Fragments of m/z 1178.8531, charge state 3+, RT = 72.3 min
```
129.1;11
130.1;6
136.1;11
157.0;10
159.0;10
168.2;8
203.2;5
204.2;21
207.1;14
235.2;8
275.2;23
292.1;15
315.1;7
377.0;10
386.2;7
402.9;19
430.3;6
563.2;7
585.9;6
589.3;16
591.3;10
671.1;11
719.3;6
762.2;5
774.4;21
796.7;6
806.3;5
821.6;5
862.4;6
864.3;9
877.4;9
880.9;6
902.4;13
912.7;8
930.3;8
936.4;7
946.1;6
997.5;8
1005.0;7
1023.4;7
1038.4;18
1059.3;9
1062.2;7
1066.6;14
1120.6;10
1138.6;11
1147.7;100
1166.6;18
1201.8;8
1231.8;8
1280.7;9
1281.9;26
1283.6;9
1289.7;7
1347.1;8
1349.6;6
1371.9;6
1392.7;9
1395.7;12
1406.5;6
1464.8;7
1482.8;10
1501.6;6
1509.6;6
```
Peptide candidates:
  YAGLWKDGFQDGYGTETYSDGGTYQGQWQAGK | almost certain
PTMs: none
Elemental formula: C159H216N40O53
Calculated monoisotopic mass: 3533.5436 Da
Error: -1.7 ppm
Intensity explained: 54%
Bond coverage: 15 of 31
Protein: Junctophilin-4 (Jph4, Q80WT0)
Residues: 106-137
Organism: Mus musculus
Precursor neutral mass: 3533.537 Da
Order not shown by the fragments: Y1-A2, D7-F9, Q10-Y13, G14-Y18, G21-Y24, G26-Q27, W28-Q29, G31-K32
Ion assignments:
```
129.1;11 y1-H2O or y3-H2O^2+
130.1;6 ?
136.1;11 Imm-Y
157.0;10 ?
159.0;10 Imm-W
168.2;8 ?
203.2;5 b4^2+
204.2;21 y2
207.1;14 a2
235.2;8 b2
275.2;23 y3
292.1;15 b3
315.1;7 ?
377.0;10 ?
386.2;7 y4-NH3
402.9;19 ?
430.3;6 ?
563.2;7 ?
585.9;6 ?
589.3;16 y5
591.3;10 b5
671.1;11 ?
719.3;6 b6
762.2;5 ?
774.4;21 y7
796.7;6 ?
806.3;5 ?
821.6;5 ?
862.4;6 ?
864.3;9 ?
877.4;9 ?
880.9;6 ?
902.4;13 y8
912.7;8 ?
930.3;8 ?
936.4;7 b17-H2O^2+
946.1;6 ?
997.5;8 ?
1005.0;7 ?
1023.4;7 ?
1038.4;18 b9
1059.3;9 ?
1062.2;7 ?
1066.6;14 ?
1120.6;10 ?
1138.6;11 a10
1147.7;100 b21-H2O^2+
1166.6;18 y10 or b10
1201.8;8 ?
1231.8;8 ?
1280.7;9 y12
1281.9;26 ?
1283.6;9 ?
1289.7;7 ?
1347.1;8 ?
1349.6;6 ?
1371.9;6 ?
1392.7;9 ?
1395.7;12 y13
1406.5;6 ?
1464.8;7 ?
1482.8;10 y14
1501.6;6 b13
1509.6;6 ?
```

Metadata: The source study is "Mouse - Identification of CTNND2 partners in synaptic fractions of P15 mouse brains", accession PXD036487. Sampled organism(s): Mus musculus. Sample details: strain: Swiss; material: brain synaptic membrane fraction; time: postnatal day 15. Protein cleavage by trypsin. Spectra were acquired by HCD fragmentation; the instrument was Orbitrap Fusion. Fragments were measured at unit resolution, so match them within 0.5 m/z.